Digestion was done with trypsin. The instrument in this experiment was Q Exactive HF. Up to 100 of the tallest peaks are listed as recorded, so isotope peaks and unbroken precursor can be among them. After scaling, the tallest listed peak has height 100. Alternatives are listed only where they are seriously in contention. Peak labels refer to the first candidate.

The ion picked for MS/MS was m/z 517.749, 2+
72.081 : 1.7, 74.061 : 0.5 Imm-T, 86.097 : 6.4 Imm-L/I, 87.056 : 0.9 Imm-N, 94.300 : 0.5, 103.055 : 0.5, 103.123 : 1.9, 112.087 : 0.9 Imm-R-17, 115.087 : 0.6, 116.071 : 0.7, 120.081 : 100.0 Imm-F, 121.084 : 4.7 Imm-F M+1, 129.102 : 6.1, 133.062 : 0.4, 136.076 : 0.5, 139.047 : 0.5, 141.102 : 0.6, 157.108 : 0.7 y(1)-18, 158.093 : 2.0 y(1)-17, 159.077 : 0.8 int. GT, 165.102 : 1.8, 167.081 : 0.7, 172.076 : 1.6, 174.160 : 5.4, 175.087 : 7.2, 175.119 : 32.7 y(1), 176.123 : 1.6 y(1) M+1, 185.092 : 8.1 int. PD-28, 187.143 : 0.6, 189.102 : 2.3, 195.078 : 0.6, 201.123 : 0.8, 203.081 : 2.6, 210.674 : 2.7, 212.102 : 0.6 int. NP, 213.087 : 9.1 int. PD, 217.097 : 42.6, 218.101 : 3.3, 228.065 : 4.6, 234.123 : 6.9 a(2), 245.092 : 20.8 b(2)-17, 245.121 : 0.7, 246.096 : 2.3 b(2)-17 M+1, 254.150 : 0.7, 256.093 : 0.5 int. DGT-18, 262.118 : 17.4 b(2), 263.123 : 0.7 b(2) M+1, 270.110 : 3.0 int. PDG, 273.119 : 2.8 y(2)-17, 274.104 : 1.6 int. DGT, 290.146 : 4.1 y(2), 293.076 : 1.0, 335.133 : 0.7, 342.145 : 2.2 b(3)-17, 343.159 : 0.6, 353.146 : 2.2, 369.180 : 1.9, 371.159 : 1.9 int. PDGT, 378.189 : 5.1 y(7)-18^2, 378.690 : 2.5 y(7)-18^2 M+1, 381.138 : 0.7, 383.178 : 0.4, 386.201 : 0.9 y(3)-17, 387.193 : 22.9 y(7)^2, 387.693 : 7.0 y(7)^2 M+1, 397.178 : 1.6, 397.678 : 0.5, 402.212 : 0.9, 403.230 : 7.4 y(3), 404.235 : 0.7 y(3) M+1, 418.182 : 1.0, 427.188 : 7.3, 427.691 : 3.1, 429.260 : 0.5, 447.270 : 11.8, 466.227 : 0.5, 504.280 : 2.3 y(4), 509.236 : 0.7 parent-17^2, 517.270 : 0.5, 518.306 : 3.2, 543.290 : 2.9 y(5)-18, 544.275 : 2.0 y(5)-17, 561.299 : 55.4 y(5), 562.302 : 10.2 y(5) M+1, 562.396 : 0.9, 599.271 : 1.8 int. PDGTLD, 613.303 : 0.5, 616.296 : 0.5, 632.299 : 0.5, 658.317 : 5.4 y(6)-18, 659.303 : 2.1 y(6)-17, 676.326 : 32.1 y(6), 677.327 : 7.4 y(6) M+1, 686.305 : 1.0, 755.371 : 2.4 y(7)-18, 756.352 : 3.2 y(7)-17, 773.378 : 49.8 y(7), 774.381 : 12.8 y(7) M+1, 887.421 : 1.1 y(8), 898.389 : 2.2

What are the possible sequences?
FNPDGTLDR
Match probability: 99%

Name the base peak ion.
For m/z 120.081, the assignment is Imm-F: the immonium ion of phenylalanine.